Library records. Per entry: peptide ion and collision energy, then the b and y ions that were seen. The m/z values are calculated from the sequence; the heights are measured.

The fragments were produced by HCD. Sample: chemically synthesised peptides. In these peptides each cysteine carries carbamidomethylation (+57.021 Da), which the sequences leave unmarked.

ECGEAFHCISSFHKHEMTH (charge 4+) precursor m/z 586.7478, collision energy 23
129.066 11 y2++
156.077 5 y1+
257.124 1 y2+
259.107 1 y4++
290.081 4 b2+
327.637 1 y5++
347.102 1 b3+
356.168 1 y8+++
388.165 1 y3+
391.684 1 y6++
414.189 1 y10+++
416.158 1 b7++
460.214 1 y7++
496.173 1 b8++
505.227 1 y12+++
517.208 1 y4+
533.748 1 y8++
550.914 10 y13+++
577.264 2 y9++
599.936 20 y14+++
620.780 10 y10++
623.615 53 y15+++
654.266 3 y5+
666.630 8 y16+++
677.322 3 y11++
685.637 100 y17+++
730.305 1 b18+++
738.980 5 y18+++
757.337 5 y12++
782.361 1 y6+
825.867 2 y13++
899.401 1 y14++
914.388 1 b15++

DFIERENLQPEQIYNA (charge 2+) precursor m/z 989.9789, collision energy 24
204.098 8 y2+
263.103 2 b2+
367.161 16 y3+
376.187 1 b3+
480.245 5 y4+
505.229 1 b4+
573.283 1 b9++
608.304 4 y5+
621.809 1 b10++
661.330 2 b5+
686.331 2 b11++
737.346 1 y6+
750.360 12 b12++
790.373 3 b6+
802.389 1 y13++
806.902 24 b13++
834.399 68 y7+
858.931 1 y14++
888.434 6 b14++
904.416 4 b7+
945.455 4 b15++
962.458 8 y8+
1017.500 18 b8+
1075.542 1 y9+
1145.559 100 b9+
1189.585 1 y10+
1242.611 1 b10+
1371.654 4 b11+
1499.713 2 b12+
1612.797 1 b13+

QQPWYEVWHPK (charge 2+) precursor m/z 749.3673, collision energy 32
147.113 6 y1+
244.166 62 y2+
257.124 45 b2+
354.177 2 b3+
381.224 28 y3+
567.304 23 y4+
572.782 4 y8++
621.309 56 y9++
666.372 18 y5+
676.315 8 b10++
795.415 34 y6+
958.478 62 y7+
1144.557 20 y8+
1241.610 100 y9+

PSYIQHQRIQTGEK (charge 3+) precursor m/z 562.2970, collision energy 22
147.113 1 y1+
185.092 1 b2+
348.155 1 b3+
416.238 1 y7++
461.239 1 b4+
480.267 1 y8++
505.762 1 b8++
548.797 1 y9++
562.304 100 b9++
589.298 1 b5+
612.826 1 y10++
669.368 1 y11++
726.357 1 b6+
750.900 2 y12++
769.889 1 b13++
794.416 2 y13++

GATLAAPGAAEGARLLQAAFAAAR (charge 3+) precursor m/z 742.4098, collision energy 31
129.066 1 b2+
175.119 2 y1+
230.114 10 b3+
246.156 1 y2+
343.198 3 b4+
388.230 1 y4+
414.235 6 b5+
485.272 5 b6+
535.299 1 y5+
594.354 1 y11++
606.336 1 y6+
658.383 3 y13++
677.373 1 y7+
710.383 1 b9+
722.905 1 y14++
758.423 3 y15++
793.942 1 y16++
805.432 1 y8+
822.452 4 y17++
870.979 100 y18++
906.497 35 y19++
942.016 32 y20++
998.558 4 y21++
1049.082 1 y22++

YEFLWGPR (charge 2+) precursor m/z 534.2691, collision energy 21
175.119 1 y1+
272.172 6 y2+
293.113 79 b2+
329.193 39 y3+
388.216 7 y6++
440.182 24 b3+
515.273 48 y4+
553.266 12 b4+
628.357 26 y5+
739.345 8 b5+
775.425 100 y6+
796.366 2 b6+
904.468 11 y7+

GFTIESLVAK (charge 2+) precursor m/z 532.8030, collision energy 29
147.113 8 y1+
205.097 30 b2+
218.150 17 y2+
306.145 25 b3+
317.218 9 y3+
380.234 6 y7++
419.229 1 b4+
430.302 3 y4+
430.758 5 y8++
504.292 1 y9++
517.334 23 y5+
646.377 100 y6+
759.461 50 y7+
860.509 60 y8+